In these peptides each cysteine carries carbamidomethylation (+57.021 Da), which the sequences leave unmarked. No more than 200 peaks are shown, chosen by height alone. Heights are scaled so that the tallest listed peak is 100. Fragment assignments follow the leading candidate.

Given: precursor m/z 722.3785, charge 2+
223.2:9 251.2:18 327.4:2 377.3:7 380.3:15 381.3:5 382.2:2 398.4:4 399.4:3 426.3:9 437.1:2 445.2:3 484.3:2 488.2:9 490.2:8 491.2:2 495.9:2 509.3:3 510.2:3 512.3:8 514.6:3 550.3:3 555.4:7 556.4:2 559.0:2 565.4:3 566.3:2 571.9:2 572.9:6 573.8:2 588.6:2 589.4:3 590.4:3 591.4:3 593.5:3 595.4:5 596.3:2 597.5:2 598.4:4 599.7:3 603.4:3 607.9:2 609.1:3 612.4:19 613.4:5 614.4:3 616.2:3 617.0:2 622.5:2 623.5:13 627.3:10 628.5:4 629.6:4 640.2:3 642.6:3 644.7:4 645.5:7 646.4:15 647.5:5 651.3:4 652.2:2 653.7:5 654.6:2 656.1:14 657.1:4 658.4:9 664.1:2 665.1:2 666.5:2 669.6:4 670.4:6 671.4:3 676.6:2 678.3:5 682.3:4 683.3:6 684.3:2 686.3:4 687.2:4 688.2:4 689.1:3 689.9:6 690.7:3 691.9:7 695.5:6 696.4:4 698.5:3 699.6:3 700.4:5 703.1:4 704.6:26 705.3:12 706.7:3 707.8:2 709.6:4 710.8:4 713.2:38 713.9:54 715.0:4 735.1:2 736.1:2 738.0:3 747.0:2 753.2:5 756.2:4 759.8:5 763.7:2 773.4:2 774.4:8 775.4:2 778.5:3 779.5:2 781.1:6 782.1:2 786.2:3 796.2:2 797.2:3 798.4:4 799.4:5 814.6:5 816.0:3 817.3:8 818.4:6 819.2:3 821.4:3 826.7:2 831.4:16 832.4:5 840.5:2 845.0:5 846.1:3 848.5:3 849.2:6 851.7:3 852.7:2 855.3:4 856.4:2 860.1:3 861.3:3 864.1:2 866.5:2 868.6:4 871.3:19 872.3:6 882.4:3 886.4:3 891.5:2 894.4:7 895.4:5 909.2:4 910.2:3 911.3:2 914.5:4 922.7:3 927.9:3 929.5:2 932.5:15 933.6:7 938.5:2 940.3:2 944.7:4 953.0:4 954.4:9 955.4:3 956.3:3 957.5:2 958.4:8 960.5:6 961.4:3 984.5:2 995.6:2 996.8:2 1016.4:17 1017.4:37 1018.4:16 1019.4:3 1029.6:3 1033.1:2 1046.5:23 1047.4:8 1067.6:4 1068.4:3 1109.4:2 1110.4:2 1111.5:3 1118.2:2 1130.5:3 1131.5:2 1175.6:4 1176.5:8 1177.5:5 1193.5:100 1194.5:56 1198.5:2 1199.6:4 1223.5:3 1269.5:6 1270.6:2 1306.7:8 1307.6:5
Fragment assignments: 490.2 -> y4, 646.4 -> y6 +GV, 774.4 -> y7 +Q, 831.4 -> y8 +G, 932.5 -> y9 +T, 1046.5 -> y10 +N, 1193.5 -> y11 +F, 1306.7 -> y12 +I, 251.2 -> b2 +HI, 512.3 -> b4 +FN, 670.4 -> b6 +TG, 798.4 -> b7 +Q, 954.4 -> b9 +GV, 1198.5 -> b11 +IM, 1269.5 -> b12 +A, 1175.6 -> y11-H2O, 380.3 -> b3-H2O, 223.2 -> a2, 713.2 -> parent-H2O 2+, 381.3 -> b3-H2O 13C, 491.2 -> y4 13C, 647.5 -> y6 13C, 671.4 -> b6 13C, 775.4 -> y7 13C, 832.4 -> y8 13C, 933.6 -> y9 13C, 955.4 -> b9 13C, 1047.4 -> y10 13C, 1194.5 -> y11 13C, 1270.6 -> b12 13C, 1307.6 -> y12 13C
Candidate peptides: {"HIFNTGQGVIMAR": "99%"}
Formula: C63H102N20O17S
Explained intensity: 34%
Bonds covered: 10 of 12
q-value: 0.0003
Neutral mass: 1442.742 Da

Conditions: Sampled organism(s): Magallana gigas. Conditions of this sample: material: gill mitochondria; extract: phosphoprotein-enriched mitochondrial proteins. Protease for the digest: trypsin. The fragments were produced by CID. MS2 resolution: low (0.5 m/z tolerance).